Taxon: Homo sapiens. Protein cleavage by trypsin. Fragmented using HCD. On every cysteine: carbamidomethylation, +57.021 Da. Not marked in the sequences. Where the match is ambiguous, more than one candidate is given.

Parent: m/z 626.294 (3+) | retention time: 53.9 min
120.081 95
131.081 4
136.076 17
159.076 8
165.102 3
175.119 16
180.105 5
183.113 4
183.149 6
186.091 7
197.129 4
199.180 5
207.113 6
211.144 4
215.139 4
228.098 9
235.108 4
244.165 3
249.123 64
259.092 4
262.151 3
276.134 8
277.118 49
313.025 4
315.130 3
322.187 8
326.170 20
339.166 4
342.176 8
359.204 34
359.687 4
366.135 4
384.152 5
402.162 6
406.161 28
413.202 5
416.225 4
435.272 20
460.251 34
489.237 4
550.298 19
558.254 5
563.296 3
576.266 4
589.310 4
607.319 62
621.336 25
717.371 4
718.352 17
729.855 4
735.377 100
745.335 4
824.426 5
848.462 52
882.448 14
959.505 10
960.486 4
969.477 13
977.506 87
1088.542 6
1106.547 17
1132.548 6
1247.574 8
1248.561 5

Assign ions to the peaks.
175.12 y1
262.15 y2
359.20 y3
180.11 y3(2+)
460.25 y4
607.32 y5
735.38 y6
882.45 y7
969.48 y8
1132.55 y9
1247.57 y10
159.08 b2
745.34 b8
342.18 y3-NH3
589.31 y5-H2O
717.37 y6-H2O
718.35 y6-NH3
228.10 b3-H2O
315.13 b4-H2O
402.16 b5-H2O
131.08 a2
183.15 internal PL-CO
207.11 internal SF-CO
211.14 internal PL
235.11 internal SF
249.12 internal FT
276.13 internal FQ
326.17 internal PLD
413.20 internal SPLD
489.24 internal PLDY
576.27 internal PLDYS
120.08 immonium F
136.08 immonium Y

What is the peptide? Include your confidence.
ASSSSPLDYSFQFTPSR [secure]

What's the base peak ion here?
mz=735.377; ion=y6; description=the last 6 residues (QFTPSR), charge 1+

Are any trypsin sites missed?
No site was missed.